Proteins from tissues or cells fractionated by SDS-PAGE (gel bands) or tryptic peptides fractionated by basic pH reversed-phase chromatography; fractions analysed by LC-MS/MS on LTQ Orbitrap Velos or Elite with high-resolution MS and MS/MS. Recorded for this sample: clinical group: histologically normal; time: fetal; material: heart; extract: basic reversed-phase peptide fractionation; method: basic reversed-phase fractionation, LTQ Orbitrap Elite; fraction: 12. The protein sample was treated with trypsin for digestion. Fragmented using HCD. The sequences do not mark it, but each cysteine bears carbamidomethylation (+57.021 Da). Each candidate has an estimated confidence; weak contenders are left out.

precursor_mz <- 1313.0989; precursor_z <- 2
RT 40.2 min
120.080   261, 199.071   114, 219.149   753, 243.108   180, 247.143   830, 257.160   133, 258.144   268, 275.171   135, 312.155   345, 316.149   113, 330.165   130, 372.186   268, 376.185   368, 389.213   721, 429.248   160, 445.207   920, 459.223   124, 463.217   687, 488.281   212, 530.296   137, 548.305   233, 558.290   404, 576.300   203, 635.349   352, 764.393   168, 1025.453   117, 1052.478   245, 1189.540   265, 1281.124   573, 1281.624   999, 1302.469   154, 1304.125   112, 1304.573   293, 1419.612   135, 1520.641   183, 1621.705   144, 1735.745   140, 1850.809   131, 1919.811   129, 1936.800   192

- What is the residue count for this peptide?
  22 residues in total.

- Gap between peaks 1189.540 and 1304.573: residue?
  Delta = 115.033; match: aspartate (D) (residue mass 115.027).

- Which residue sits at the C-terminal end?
  Lysine, symbol K.

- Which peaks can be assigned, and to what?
  275.171,y2
389.213,y3
488.281,y4
635.349,y5
764.393,y6
1052.478,y8
1189.540,y9
1304.573,y10
1520.641,y12
1936.800,y16
1025.453,y17(2+)
247.143,b2
376.185,b3
463.217,b4
576.300,b5
257.160,y2-H2O
258.144,y2-NH3
372.186,y3-NH3
445.207,b4-H2O
558.290,b5-H2O
219.149,a2
548.305,a5
243.108,NQ internal
312.155,ESI-H2O internal
316.149,VES internal
330.165,ESI internal
120.080,immonium F

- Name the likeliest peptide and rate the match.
  FVESILSNNTTDDHCQEFVNQK
ID confidence: 0.99

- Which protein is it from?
  E3 ubiquitin-protein ligase HUWE1 (HUWE1, Q7Z6Z7), residues 776 to 797.